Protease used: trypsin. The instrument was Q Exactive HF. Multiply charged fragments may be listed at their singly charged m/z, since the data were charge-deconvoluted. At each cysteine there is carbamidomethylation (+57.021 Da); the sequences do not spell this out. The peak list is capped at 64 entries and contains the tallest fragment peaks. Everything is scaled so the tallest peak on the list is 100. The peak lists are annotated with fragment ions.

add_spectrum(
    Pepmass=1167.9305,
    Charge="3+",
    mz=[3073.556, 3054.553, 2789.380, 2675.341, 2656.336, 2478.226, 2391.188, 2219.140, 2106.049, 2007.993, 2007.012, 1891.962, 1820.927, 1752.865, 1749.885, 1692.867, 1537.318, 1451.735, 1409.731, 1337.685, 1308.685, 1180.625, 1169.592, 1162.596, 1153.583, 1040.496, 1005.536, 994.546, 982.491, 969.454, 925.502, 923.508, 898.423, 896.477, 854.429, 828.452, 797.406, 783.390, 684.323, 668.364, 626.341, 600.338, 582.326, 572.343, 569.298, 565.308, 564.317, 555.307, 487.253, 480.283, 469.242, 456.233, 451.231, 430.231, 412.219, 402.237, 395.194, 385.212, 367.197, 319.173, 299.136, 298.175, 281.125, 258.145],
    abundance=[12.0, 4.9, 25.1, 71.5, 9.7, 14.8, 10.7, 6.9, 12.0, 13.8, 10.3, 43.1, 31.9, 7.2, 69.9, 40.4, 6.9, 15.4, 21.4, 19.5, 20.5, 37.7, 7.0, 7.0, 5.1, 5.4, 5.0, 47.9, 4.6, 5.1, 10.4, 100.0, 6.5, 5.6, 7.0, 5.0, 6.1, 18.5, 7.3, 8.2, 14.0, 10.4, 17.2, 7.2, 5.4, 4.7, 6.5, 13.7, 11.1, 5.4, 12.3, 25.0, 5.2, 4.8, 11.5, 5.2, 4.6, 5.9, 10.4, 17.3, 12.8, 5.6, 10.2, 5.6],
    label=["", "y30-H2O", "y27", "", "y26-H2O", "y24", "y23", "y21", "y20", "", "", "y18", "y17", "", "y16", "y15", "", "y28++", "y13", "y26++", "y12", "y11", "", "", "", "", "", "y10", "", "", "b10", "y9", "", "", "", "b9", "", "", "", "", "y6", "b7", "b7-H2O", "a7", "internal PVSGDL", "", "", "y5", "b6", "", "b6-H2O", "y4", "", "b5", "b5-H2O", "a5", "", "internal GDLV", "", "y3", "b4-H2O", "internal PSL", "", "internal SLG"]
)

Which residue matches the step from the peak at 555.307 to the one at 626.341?
A difference of 71.034 is observed; it matches alanine (A), residue mass 71.037.

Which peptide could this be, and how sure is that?
GATSLGILDPVSGDLVDAAGPWTQWAPSLAVHGSR
Est. probability: 99%
Could also be: none close

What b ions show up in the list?
b5, b6, b7, b9 and b10.

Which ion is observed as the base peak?
The peak at m/z 923.508 is the ion y9, which here means the last 9 residues (PSLAVHGSR), charge 1+.

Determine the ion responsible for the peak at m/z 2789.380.
Identity of m/z 2789.380: y27 - the last 27 residues (DPVSGDLVDAAGPWTQWAPSLAVHGSR), charge 1+.